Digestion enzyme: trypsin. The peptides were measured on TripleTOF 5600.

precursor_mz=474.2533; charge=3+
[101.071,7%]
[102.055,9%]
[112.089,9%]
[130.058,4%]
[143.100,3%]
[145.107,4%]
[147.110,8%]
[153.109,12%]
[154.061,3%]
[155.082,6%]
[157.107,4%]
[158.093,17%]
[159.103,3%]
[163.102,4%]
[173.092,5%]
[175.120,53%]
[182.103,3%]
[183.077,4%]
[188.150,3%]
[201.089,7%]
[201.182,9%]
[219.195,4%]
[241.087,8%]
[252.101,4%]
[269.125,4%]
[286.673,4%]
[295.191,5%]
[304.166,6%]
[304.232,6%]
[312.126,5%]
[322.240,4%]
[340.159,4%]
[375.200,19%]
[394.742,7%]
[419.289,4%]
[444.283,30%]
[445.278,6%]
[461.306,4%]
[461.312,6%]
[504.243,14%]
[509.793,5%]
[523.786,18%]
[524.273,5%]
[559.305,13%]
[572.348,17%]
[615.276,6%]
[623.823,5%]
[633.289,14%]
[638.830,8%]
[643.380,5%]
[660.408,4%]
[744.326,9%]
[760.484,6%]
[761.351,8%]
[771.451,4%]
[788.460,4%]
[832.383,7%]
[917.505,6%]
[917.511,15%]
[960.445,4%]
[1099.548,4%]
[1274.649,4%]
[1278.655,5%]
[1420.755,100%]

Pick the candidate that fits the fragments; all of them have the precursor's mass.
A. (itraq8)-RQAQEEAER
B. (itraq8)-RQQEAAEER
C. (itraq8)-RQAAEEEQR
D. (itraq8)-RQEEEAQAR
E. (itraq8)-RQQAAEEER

A; (itraq8)-RQAQEEAER. How many b and y ions does each candidate match? 17 for A, 10 for B, 8 for C, 7 for D and 11 for E.

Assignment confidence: 0.99
Labelled peaks: 101.071 (Q immonium), 102.055 (E immonium), 158.093 (y1-NH3), 173.092 (EA-CO internal), 175.120 (y1), 183.077 (EA-H2O internal), 201.089 (EA internal), 286.673 (b2-NH3++), 295.191 (b2++), 304.166 (y2), 375.200 (y3), 394.742 (b4++), 461.312 (b1), 504.243 (y4), 523.786 (b6++), 559.305 (b7++), 572.348 (b2-NH3), 615.276 (y5-H2O), 623.823 (b8++), 633.289 (y5), 643.380 (b3-NH3), 660.408 (b3), 744.326 (y6-NH3), 761.351 (y6), 771.451 (b4-NH3), 788.460 (b4), 832.383 (y7), 917.511 (b5), 960.445 (y8), 1420.755 (precursor)